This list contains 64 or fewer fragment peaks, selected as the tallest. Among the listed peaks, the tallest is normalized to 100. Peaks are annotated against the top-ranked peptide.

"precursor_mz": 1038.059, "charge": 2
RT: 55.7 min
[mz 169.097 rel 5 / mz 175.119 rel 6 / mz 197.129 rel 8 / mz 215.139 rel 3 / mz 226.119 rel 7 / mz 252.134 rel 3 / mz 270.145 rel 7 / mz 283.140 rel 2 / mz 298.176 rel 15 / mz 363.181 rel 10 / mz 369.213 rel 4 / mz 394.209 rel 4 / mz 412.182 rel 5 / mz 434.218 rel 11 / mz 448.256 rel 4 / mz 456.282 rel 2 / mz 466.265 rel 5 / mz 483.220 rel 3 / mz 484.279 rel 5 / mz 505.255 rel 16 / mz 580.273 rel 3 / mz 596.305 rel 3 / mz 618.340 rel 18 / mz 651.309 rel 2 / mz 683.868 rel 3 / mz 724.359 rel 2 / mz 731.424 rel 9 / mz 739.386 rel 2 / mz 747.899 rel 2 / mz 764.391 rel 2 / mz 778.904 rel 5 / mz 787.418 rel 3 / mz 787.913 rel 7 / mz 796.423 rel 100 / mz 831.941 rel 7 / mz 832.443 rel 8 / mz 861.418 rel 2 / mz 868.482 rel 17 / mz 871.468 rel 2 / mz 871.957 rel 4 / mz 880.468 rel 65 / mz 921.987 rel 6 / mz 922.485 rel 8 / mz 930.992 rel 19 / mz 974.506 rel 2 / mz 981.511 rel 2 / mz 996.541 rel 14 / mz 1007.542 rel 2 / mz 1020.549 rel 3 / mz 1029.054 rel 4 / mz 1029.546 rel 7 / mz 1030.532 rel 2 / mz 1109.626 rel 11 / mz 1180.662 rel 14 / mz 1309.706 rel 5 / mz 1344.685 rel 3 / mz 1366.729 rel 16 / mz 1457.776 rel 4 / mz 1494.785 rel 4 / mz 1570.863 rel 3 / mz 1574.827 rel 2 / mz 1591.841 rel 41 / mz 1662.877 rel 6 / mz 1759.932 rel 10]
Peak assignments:
ion	m/z
y1 +R	175.12
y3 +GM	363.18
y4 +A	434.22
y5 +A	505.26
y6 +L	618.34
y7 +I	731.42
y8 +H	868.48
y9 +Q	996.54
y10 +L	1109.63
y11 +A	1180.66
y12 +E	1309.71
y13 +G	1366.73
y13^2	683.87
y14 +Q	1494.79
y14^2	747.90
y15 +P	1591.84
y15^2	796.42
y16 +A	1662.88
y16^2	831.94
y17 +P	1759.93
y17^2	880.47
y18^2 +T	930.99
y19^2 +T	981.51
b2 +LT	215.14
b5 +TPA	484.28
b13	1344.69
b14 +I	1457.78
b15 +L	1570.86
y14-NH3^2	739.39
y15-H2O^2	787.42
y15-NH3^2	787.91
y17-H2O^2	871.47
y17-NH3^2	871.96
y18-H2O^2	921.99
y18-NH3^2	922.49
b2-H2O	197.13
b3-H2O	298.18
b5-H2O	466.27
a5	456.28
precursor-H2O^2	1029.05
precursor-NH3^2	1029.55
int PA	169.10
int PQ	226.12
int TPA-H2O	252.13
int TPA	270.15
int PQG	283.14
int PAPQ	394.21
int PQGE	412.18
int PQGEA	483.22
int PAPQGE	580.27
int PQGEAL	596.31
y16^2 13C	832.44
Leading candidate: LTTPAPQGEALQHILAAGMR (confidence 99%)
Formula: C90H151N27O27S; Monoisotopic mass: 2074.0993 Da; Explained intensity: 94%; Bond coverage: 18 of 19; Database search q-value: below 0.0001; Measured neutral mass: 2074.103 Da; Residues whose order the peaks leave open: G18-M19

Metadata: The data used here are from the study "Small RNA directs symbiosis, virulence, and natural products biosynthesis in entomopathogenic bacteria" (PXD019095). The sample under study is from Photorhabdus laumondii. Proteins were proteolysed with trypsin. Spectra from Q Exactive.